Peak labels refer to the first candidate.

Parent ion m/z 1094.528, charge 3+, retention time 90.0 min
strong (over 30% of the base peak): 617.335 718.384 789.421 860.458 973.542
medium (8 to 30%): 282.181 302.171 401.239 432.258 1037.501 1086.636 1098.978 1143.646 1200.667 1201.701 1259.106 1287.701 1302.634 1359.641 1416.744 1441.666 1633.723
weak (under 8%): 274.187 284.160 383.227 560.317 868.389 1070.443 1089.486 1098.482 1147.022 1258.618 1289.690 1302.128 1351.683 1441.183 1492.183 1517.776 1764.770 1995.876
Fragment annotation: 274.187 [y2] | 282.181 [b3-H2O] | 284.160 [internal-SLT-H2O] | 302.171 [internal-SLT] | 383.227 [b4-H2O] | 401.239 [b4] | 432.258 [y4] | 560.317 [y5] | 617.335 [y6] | 718.384 [y7] | 789.421 [y8] | 860.458 [y9] | 973.542 [y10] | 1086.636 [y11] | 1089.486 [b20-H2O^2+] | 1098.482 [b20^2+] | 1098.978 [b20^2+ isotope] | 1143.646 [y12] | 1200.667 [y13] | 1258.618 [y24^2+] | 1287.701 [y14] | 1302.128 [y25^2+] | 1302.634 [y25^2+ isotope] | 1359.641 [y26^2+] | 1416.744 [y15] | 1441.183 [y27^2+] | 1517.776 [y16] | 1633.723 [b14] | 1764.770 [b15]
Best hit: VSLTYN(deam)SPIEHDFEMTESGGLLAATGQGTVR (prob. 90%)
Mods: deamidation on N6
Monoisotopic mass: 3280.5558 Da
Intensity explained: 88%
Organism: Paracoccus denitrificans
Observed mass: 3280.562 Da
Residues whose order the peaks leave open: V1-T4, P8-E14, G28-T29, V30-R31

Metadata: The sample is from Paracoccus denitrificans SD1. The study asks which enzymes let Paracoccus denitrificans grow on the PET monomer ethylene glycol. Label-free whole-cell proteomics compared cells grown on ethylene glycol with cells grown on glyoxylate, and also profiled laboratory-evolved strains grown on ethylene glycol. Recorded for this sample: material: cells. Proteolysis: trypsin. Spectra were recorded on Orbitrap Exploris 480 using HCD fragmentation.